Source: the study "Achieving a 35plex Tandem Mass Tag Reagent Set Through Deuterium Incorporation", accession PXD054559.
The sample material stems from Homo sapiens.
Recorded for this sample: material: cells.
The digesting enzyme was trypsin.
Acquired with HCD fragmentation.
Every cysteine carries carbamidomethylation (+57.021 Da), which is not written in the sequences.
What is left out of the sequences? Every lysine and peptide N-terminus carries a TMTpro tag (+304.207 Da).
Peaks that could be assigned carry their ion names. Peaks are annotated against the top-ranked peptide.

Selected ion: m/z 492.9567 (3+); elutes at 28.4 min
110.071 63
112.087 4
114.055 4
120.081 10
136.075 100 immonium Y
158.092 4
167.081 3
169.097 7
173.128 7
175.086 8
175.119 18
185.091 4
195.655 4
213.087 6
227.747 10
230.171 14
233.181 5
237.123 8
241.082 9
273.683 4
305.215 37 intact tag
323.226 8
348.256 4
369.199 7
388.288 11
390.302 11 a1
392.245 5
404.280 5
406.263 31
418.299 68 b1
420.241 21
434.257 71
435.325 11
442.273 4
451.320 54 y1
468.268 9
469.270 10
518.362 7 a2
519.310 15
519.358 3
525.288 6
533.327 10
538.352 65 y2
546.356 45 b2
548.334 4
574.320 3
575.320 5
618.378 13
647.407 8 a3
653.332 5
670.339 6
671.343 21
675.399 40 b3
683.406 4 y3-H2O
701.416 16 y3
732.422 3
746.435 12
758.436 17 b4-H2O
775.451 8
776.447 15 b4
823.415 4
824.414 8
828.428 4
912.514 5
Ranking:
1) LQETYSK (near certain, 99%)
Monoisotopic mass: 1475.8481 Da
Precursor error: +0.1 ppm
Intensity explained: 48%
Bonds covered: 6 of 6
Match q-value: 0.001
Observed mass: 1475.848 Da
Residues whose order the peaks leave open: none